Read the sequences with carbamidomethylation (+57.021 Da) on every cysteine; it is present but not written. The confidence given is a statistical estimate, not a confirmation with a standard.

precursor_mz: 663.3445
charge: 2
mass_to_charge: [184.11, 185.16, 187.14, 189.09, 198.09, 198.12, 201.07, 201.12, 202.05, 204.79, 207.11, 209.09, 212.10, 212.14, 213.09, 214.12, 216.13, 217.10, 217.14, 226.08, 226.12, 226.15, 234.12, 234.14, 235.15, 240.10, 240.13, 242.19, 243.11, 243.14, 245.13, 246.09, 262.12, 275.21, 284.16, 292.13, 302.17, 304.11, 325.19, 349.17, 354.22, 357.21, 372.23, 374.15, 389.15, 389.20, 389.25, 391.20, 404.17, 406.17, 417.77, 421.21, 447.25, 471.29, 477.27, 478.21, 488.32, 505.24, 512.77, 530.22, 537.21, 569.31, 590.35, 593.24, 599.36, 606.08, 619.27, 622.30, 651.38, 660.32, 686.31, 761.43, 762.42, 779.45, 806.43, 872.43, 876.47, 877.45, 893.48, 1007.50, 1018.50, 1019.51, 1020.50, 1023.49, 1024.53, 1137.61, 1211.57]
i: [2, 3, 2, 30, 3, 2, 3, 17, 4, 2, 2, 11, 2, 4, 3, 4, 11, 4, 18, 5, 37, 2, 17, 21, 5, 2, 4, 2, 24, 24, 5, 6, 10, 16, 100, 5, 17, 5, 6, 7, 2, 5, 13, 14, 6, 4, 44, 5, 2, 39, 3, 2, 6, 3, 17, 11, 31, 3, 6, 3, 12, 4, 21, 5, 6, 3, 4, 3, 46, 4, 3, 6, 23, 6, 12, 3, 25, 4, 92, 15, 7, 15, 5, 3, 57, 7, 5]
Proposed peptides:
- TSLMNQYVNKK [very high]
PTMs: none; Formula: C57H96N16O18S; Calculated mass: 1324.6809 Da; Share of listed intensity explained: 68%; Bond coverage: 8 of 10; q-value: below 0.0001; From protein: Ras-related protein Rab-7a (RAB7A, P51149); Species: Homo sapiens; Order not fixed by the main ion series: T1-S2
Fragment ions: b3-H2O+ 284.16; y7+ 893.48; y8+ 1024.53; y5+ 651.38; y3+ 389.25; int NQY 406.17; y4+ 488.32; b2+ 189.09; y7-NH3+ 876.47; int NQ 243.11; int NK 243.14; y6-NH3+ 762.42; int LM-CO 217.14; b3+ 302.17; int SL 201.12; y2+ 275.21; y8-NH3+ 1007.50; int MNQ 374.15; y3-NH3+ 372.23; int MNQY 537.21; y9+ 1137.61; int MN 246.09; y8++ 512.77; y7++ 447.25; y6+ 779.45; int QY 292.13; int QYV 391.20; int LM 245.13; y9++ 569.31; int VN 214.12; y4-NH3+ 471.29; int NQYV 505.24; b5-NH3+ 530.22

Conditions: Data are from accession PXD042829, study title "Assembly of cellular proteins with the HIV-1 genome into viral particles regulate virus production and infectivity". Sample source (organism): Homo sapiens. The sample: strain: SupT1; material: Flag immunoprecipitate from cell lysate. The digesting enzyme was trypsin. Note that the instrument was Q Exactive. Note that fragments of known charge are reported as if singly charged.